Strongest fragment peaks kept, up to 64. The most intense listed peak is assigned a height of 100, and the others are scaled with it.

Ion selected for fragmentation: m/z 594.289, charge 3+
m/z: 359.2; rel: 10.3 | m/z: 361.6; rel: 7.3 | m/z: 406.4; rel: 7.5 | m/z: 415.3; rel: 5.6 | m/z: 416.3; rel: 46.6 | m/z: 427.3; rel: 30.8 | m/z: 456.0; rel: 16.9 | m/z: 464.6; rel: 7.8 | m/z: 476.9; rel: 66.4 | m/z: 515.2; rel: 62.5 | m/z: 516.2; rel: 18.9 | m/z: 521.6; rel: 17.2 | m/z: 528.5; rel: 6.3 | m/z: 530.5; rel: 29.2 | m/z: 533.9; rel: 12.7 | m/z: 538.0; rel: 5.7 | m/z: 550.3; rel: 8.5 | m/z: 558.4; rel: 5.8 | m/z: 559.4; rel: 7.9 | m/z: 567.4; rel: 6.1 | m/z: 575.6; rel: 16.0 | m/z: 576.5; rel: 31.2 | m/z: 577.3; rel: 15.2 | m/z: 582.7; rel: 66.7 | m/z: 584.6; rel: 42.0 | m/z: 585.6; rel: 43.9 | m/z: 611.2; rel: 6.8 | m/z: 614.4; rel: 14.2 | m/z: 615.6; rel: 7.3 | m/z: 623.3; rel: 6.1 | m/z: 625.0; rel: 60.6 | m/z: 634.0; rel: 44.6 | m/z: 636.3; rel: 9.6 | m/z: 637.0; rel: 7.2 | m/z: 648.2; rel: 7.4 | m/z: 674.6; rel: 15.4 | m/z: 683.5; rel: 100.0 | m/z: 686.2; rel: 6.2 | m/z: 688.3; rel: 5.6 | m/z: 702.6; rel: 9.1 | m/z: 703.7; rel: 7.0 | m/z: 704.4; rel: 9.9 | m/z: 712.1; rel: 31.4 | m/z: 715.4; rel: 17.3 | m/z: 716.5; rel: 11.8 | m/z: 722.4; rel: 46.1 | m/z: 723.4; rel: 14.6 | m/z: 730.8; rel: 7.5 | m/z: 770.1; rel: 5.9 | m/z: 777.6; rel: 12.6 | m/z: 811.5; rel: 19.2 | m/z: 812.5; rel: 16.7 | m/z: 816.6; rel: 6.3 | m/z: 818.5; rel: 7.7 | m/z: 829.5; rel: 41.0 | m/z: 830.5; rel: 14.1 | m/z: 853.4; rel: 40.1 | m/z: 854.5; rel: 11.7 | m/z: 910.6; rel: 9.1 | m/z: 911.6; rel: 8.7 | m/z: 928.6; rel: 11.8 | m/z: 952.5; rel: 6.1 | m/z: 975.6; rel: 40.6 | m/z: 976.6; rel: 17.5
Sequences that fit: {"DHSEPGVMVNTVVGPDK": 0.99}
Modifications: none; Formula: C75H121N21O27S; Calculated mass: 1779.8461 Da; Bond coverage: 9 of 16; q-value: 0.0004
What each peak is:
m/z: 359.2; rel: 10.3; label: y3 | m/z: 361.6; rel: 7.3; label: unknown | m/z: 406.4; rel: 7.5; label: unknown | m/z: 415.3; rel: 5.6; label: y8^2 | m/z: 416.3; rel: 46.6; label: y4 | m/z: 427.3; rel: 30.8; label: b8^2 | m/z: 456.0; rel: 16.9; label: unknown | m/z: 464.6; rel: 7.8; label: unknown | m/z: 476.9; rel: 66.4; label: b9^2 | m/z: 515.2; rel: 62.5; label: y5 | m/z: 516.2; rel: 18.9; label: y5 isotope | m/z: 521.6; rel: 17.2; label: unknown | m/z: 528.5; rel: 6.3; label: unknown | m/z: 530.5; rel: 29.2; label: y10^2 | m/z: 533.9; rel: 12.7; label: b10^2 | m/z: 538.0; rel: 5.7; label: unknown | m/z: 550.3; rel: 8.5; label: unknown | m/z: 558.4; rel: 5.8; label: unknown | m/z: 559.4; rel: 7.9; label: unknown | m/z: 567.4; rel: 6.1; label: unknown | m/z: 575.6; rel: 16.0; label: unknown | m/z: 576.5; rel: 31.2; label: unknown | m/z: 577.3; rel: 15.2; label: unknown | m/z: 582.7; rel: 66.7; label: unknown | m/z: 584.6; rel: 42.0; label: b11^2 | m/z: 585.6; rel: 43.9; label: unknown | m/z: 611.2; rel: 6.8; label: unknown | m/z: 614.4; rel: 14.2; label: y6 | m/z: 615.6; rel: 7.3; label: unknown | m/z: 623.3; rel: 6.1; label: b6 | m/z: 625.0; rel: 60.6; label: b12-18^2 | m/z: 634.0; rel: 44.6; label: b12^2 | m/z: 636.3; rel: 9.6; label: unknown | m/z: 637.0; rel: 7.2; label: unknown | m/z: 648.2; rel: 7.4; label: unknown | m/z: 674.6; rel: 15.4; label: b13-18^2 | m/z: 683.5; rel: 100.0; label: b13^2 | m/z: 686.2; rel: 6.2; label: unknown | m/z: 688.3; rel: 5.6; label: unknown | m/z: 702.6; rel: 9.1; label: unknown | m/z: 703.7; rel: 7.0; label: unknown | m/z: 704.4; rel: 9.9; label: b7-18 | m/z: 712.1; rel: 31.4; label: b14^2 | m/z: 715.4; rel: 17.3; label: y7 | m/z: 716.5; rel: 11.8; label: unknown | m/z: 722.4; rel: 46.1; label: b7 | m/z: 723.4; rel: 14.6; label: b7 isotope | m/z: 730.8; rel: 7.5; label: unknown | m/z: 770.1; rel: 5.9; label: unknown | m/z: 777.6; rel: 12.6; label: unknown | m/z: 811.5; rel: 19.2; label: y8-18 | m/z: 812.5; rel: 16.7; label: unknown | m/z: 816.6; rel: 6.3; label: unknown | m/z: 818.5; rel: 7.7; label: unknown | m/z: 829.5; rel: 41.0; label: y8 | m/z: 830.5; rel: 14.1; label: y8 isotope | m/z: 853.4; rel: 40.1; label: b8 | m/z: 854.5; rel: 11.7; label: b8 isotope | m/z: 910.6; rel: 9.1; label: unknown | m/z: 911.6; rel: 8.7; label: unknown | m/z: 928.6; rel: 11.8; label: y9 | m/z: 952.5; rel: 6.1; label: b9 | m/z: 975.6; rel: 40.6; label: unknown | m/z: 976.6; rel: 17.5; label: unknown

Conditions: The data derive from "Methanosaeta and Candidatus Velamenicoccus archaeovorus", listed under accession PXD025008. Conditions of this sample: run type: fraction series; organism: Methanosaeta and Candidatus Velamenicoccus archaeovorus (enrichment culture); material: cells; medium: methanogenic medium with limonene as carbon source; fraction: gel slice 10. The digestion used trypsin. The spectra come from LTQ Orbitrap Velos, and fragmentation was by CID. Fragment masses are of low resolution, good to about 0.5 m/z.